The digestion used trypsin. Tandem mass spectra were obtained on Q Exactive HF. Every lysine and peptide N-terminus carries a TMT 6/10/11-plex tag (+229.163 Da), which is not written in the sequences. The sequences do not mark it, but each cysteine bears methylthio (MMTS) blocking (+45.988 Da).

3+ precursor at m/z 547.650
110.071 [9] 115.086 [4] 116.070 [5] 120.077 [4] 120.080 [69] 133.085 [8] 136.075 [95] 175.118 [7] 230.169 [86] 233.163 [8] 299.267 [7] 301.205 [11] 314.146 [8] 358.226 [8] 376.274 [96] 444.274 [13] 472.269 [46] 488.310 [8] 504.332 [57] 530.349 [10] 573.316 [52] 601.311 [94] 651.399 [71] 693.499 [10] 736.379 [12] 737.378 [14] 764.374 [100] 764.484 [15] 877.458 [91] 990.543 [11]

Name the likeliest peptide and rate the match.
  AGNEYLIFQK	confident

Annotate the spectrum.
764.374 b_5
376.274 y_1
136.075 imm(Y)
601.311 b_4
877.458 b_6
230.169 whole tag
651.399 y_3
120.080 imm(F)
504.332 y_2
573.316 a_4
472.269 b_3
764.484 y_4
444.274 a_3
736.379 a_5
301.205 b_1
990.543 b_7
358.226 b_2

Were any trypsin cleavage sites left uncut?
Missed sites: 0.

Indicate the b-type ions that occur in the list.
b1, b2, b3, b4, b5, b6 and b7.

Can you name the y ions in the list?
y1, y2, y3 and y4.

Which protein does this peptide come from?
3-phosphoinositide-dependent protein kinase 1 (Pdpk1, Q9Z2A0, Mus musculus), residues 287 to 296; it is shared, with other genes numbering 2.